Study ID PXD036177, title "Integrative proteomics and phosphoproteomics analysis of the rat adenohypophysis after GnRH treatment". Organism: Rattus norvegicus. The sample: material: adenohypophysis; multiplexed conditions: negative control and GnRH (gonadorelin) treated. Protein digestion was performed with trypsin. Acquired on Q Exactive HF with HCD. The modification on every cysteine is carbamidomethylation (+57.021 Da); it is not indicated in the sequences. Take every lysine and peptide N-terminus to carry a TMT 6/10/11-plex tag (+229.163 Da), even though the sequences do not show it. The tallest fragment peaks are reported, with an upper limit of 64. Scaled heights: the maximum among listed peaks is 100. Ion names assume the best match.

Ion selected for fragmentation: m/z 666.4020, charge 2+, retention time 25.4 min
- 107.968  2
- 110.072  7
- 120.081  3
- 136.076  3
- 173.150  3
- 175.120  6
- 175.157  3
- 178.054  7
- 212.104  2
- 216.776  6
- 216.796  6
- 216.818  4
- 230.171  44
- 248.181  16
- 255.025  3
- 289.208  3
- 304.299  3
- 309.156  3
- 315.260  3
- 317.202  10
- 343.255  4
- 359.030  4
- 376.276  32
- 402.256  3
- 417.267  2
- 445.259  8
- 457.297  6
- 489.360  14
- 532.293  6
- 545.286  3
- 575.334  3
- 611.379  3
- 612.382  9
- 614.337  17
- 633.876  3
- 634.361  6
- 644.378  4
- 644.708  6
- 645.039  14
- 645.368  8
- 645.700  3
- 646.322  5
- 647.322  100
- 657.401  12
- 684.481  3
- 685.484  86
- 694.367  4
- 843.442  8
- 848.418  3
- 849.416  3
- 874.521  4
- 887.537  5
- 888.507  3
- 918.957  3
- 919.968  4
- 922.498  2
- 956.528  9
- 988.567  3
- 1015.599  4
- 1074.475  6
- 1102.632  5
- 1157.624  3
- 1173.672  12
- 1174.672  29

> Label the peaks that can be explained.
- y1, 376.276
- y2, 489.360
- y4, 685.484
- y6, 887.537
- y7, 1015.599
- b1, 317.202
- b2, 445.259
- b3, 532.293
- b4, 647.322
- b6, 843.442
- b7, 956.528
- a1, 289.208
- a2, 417.267
- precursor-18^2, 657.401
- cleaved tag, 230.171

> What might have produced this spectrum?
SQSDPVLK (98%)

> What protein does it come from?
Glyoxalase domain-containing protein 4 (Glod4, Q5I0D1), residues 133 to 140; it is shared, with other genes numbering 1.